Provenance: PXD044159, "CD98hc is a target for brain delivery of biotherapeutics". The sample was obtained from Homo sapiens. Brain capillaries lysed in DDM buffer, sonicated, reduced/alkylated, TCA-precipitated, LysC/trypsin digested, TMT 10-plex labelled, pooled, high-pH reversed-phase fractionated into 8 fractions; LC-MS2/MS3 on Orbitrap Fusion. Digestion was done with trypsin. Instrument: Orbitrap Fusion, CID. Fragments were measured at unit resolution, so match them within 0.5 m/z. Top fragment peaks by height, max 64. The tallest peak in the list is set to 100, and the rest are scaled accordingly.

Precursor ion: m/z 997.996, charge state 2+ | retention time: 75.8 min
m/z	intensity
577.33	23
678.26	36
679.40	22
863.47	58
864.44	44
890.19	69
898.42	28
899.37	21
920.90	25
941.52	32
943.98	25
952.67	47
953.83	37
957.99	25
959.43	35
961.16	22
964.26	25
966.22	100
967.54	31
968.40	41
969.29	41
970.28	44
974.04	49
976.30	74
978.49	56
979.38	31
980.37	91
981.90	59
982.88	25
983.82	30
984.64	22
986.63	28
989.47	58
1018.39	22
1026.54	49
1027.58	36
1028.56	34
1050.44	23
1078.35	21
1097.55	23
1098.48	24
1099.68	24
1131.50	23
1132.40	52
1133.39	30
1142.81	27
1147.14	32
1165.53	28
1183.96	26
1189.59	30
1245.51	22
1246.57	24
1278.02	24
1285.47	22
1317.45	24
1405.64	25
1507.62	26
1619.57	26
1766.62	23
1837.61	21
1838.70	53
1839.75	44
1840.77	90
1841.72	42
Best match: no peptide assigned
Neutral mass: 1993.977 Da